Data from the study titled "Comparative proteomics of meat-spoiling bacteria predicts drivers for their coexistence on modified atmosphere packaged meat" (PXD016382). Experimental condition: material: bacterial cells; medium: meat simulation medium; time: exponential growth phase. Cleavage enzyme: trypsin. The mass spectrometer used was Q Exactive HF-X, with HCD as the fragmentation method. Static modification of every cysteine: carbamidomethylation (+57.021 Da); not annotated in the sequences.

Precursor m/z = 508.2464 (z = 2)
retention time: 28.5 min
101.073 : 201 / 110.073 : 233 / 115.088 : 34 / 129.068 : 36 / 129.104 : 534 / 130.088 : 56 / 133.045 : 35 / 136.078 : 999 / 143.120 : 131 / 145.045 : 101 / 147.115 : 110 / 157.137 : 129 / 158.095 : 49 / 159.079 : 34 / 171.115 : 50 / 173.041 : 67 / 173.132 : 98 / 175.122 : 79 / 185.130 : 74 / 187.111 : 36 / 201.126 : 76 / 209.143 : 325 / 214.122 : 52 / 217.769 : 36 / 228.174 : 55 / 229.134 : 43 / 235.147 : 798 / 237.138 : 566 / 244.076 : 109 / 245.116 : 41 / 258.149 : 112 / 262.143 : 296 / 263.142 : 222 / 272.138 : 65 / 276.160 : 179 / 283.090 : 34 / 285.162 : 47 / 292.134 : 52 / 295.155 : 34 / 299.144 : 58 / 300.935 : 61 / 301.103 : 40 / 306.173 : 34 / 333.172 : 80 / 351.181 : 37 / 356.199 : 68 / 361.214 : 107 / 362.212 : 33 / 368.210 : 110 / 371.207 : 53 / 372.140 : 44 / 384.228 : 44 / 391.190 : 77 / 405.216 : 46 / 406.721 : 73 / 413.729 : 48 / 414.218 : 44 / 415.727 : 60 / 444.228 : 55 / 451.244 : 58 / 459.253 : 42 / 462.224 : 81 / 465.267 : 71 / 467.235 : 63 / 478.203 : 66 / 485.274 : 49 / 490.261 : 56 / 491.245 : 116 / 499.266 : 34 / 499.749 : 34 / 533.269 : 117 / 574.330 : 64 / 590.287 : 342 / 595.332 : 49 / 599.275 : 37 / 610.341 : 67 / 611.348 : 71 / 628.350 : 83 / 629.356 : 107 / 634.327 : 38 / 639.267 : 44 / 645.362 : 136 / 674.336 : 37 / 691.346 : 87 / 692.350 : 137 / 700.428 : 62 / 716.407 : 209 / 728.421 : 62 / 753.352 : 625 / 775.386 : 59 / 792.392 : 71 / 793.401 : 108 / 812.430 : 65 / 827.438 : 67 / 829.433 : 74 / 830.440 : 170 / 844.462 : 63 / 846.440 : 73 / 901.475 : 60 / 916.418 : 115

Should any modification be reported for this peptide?
The answer is no.

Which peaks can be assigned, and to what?
147.115 [y1] | 276.160 [y2] | 391.190 [y3] | 462.224 [y4] | 533.269 [y5] | 590.287 [y6] | 753.352 [y7] | 916.418 [y8] | 263.142 [b2] | 129.104 [y1-H2O] | 130.088 [y1-NH3] | 258.149 [y2-H2O] | 235.147 [a2] | 292.134 [YGA internal] | 136.078 [imm Y]

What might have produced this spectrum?
#1 VYYGAADEK - 0.99
Apparently also in the isolation window: QREITVTGTQETR, 3+, precursor 506.94. Ions: 175.122 [y1] | 405.216 [y3] | 414.218 [b3] | 628.350 [b5] | 634.327 [y5] | 691.346 [y6] | 792.392 [y7]